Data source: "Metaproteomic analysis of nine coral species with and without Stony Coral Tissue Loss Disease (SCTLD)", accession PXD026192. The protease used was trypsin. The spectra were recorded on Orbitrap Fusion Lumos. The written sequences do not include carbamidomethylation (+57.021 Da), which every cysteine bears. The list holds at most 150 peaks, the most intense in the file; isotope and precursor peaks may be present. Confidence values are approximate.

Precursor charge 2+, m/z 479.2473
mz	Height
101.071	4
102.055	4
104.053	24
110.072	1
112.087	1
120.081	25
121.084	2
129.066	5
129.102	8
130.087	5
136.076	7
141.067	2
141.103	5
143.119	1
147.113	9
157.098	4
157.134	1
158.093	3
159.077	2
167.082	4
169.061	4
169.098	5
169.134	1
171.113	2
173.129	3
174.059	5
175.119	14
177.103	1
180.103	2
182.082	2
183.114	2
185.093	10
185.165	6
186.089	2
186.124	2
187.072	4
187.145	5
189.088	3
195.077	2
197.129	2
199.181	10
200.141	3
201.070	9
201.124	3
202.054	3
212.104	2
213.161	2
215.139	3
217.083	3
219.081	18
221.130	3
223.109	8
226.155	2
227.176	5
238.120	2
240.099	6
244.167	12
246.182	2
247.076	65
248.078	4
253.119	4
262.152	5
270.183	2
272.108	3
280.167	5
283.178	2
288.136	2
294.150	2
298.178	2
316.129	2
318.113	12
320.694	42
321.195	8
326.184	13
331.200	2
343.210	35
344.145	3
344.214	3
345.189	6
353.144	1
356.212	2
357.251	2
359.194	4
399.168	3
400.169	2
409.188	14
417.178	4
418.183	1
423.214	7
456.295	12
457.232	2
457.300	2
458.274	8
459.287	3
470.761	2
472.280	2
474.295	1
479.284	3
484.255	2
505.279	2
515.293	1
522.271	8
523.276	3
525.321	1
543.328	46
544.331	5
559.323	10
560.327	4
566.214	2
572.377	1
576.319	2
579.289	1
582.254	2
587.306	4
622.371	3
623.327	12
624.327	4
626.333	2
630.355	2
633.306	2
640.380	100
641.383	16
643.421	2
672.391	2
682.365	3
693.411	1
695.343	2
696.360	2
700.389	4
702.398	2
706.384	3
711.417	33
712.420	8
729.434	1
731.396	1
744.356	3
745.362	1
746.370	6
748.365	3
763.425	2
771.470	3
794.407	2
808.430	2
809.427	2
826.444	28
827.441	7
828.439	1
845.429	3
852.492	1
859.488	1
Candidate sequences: {"MDVPGPVSR": "probable, 95%"}
Molecular formula: C40H68N12O13S
Calculated mass: 956.4750 Da
Order not fixed by the main ion series: V3-P4, P6-V7
Identified fragments: 247.076 [b2]; 343.210 [y3-H2O]; 711.417 [y7]; 826.444 [y8]; 104.053 [Imm-M]; 219.081 [a2]; 175.119 [y1]; 458.274 [y4]; 712.420 [y7 isotope]; 827.441 [y8 isotope]; 262.152 [y2]; 248.078 [b2 isotope]; 158.093 [y1-NH3]; 221.130 [y4-NH3(2+)]; 344.214 [y3-H2O isotope]; 808.430 [y8-H2O]; 356.212 [y7(2+)]; 809.427 [y8-H2O isotope]; 828.439 [y8 2nd isotope]; 112.087 [Imm-R-NH3]; 693.411 [y7-H2O]; 515.293 [y5]